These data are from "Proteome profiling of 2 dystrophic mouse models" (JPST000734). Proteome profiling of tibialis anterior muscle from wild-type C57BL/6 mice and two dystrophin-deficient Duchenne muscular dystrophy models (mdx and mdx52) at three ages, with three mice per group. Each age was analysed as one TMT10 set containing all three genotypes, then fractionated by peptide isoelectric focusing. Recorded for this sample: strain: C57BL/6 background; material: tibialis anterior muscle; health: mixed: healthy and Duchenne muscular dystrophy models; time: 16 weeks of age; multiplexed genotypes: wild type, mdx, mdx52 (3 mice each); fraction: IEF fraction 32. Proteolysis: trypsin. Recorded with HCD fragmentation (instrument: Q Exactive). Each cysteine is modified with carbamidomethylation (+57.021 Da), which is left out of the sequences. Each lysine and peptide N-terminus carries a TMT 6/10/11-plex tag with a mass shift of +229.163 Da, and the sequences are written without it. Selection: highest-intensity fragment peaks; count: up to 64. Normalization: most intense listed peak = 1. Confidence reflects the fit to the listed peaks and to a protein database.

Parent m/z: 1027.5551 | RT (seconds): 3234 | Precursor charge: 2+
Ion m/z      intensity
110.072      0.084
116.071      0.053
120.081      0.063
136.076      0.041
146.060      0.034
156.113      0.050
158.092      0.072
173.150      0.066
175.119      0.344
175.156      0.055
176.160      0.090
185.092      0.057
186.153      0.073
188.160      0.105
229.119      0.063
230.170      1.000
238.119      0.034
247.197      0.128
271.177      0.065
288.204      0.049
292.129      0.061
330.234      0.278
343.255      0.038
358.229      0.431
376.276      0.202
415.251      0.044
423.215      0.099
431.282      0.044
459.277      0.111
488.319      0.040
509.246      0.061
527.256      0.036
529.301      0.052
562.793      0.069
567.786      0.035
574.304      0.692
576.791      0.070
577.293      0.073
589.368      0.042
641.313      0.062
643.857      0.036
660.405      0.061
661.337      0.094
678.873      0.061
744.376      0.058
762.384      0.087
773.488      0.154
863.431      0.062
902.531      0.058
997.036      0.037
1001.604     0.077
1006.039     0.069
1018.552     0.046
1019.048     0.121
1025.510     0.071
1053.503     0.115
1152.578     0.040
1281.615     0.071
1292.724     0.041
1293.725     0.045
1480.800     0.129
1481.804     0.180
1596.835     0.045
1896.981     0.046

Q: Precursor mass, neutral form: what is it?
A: Using (m/z − 1.00728) × 2, the mass is 2053.096 Da.

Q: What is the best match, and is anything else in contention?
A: QTDSTTW[Trp->Kynurenin]VELATTVIR, probability 90%

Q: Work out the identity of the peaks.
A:
- y1-NH3, 158.09
- y1, 175.12
- internal VE, 229.12
- intact tag, 230.17
- y2-NH3, 271.18
- y2, 288.20
- internal TW[Trp->Kynurenin], 292.13
- a1, 330.23
- b1, 358.23
- a2, 431.28
- b2, 459.28
- y4, 488.32
- b3, 574.30
- y5, 589.37
- y6, 660.41
- b4, 661.34
- b5-H2O, 744.38
- b5, 762.38
- y7, 773.49
- b6, 863.43
- y8, 902.53
- y9, 1001.60
- prec-H2O++, 1018.55
- prec-NH3++, 1019.05
- a7, 1025.51
- b7, 1053.50
- b8, 1152.58
- b9, 1281.62
- y11, 1292.72
- y11 13C, 1293.73
- y13, 1480.80
- y13 13C, 1481.80

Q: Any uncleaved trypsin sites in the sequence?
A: No, none.

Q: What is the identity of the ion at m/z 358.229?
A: The peak at m/z 358.229 belongs to b1, i.e. the first residue (Q), charge 1+.

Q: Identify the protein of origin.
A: Titin (Ttn, A2ASS6), residues 22989 to 23004.

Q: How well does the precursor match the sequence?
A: We calculate m/z 1027.5520, so the error is +3.0 ppm.